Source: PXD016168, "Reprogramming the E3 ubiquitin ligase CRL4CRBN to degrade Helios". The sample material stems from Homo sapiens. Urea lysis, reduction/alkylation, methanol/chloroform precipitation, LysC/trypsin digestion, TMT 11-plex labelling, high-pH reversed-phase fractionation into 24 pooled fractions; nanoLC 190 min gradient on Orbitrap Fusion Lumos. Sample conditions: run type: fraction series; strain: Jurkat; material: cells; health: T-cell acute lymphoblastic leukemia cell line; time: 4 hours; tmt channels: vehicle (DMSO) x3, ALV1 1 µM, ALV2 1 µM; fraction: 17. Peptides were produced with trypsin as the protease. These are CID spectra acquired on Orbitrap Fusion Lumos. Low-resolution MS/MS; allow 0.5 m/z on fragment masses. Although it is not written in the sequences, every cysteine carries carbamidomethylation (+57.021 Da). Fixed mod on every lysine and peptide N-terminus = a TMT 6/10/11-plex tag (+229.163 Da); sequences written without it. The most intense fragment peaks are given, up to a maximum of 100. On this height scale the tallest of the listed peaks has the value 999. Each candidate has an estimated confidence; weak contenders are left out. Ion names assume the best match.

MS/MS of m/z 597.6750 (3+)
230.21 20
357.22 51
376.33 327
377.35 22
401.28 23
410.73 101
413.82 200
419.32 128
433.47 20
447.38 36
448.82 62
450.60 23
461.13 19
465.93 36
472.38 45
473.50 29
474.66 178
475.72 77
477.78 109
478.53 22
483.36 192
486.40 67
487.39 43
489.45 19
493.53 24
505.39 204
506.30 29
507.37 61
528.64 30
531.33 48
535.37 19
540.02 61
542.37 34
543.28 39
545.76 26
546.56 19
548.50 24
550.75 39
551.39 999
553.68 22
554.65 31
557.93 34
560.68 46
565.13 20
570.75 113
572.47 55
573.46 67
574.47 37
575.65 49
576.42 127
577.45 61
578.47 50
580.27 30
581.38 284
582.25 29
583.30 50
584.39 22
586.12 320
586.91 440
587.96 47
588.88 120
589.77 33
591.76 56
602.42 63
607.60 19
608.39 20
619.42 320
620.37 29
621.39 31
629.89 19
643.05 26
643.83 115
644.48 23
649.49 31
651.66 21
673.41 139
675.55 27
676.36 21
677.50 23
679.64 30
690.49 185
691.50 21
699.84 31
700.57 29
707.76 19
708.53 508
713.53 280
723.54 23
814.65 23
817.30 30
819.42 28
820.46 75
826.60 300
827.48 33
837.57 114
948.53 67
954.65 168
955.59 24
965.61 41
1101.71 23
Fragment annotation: 376.33 is y1, 505.39 is y2, 619.42 is y3, 690.49 is y4, 837.57 is y5, 419.32 is y5++, 965.61 is y6, 483.36 is y6++, 472.38 is b2, 713.53 is b4, 826.60 is b5, 413.82 is b5++, 954.65 is b6, 477.78 is b6++, 1101.71 is b7, 551.39 is b7++, 586.91 is b8++, 643.83 is b9++, 708.53 is b10++, 602.42 is y3-NH3, 673.41 is y4-NH3, 572.47 is a3, 377.35 is y1 isotope, 506.30 is y2 isotope, 620.37 is y3 isotope, 691.50 is y4 isotope, 827.48 is b5 isotope, 955.59 is b6 isotope
Possible peptides:
1. EIQLLQM[Oxidation]ANEK, probability 0.99
Elemental formula: C72[13C]8H137N17[15N]2O24S
Calculated monoisotopic mass: 1790.0014 Da
Organism: Homo sapiens
Neutral mass: 1790.003 Da
Order not shown by the fragments: E1-I2, Q3-L4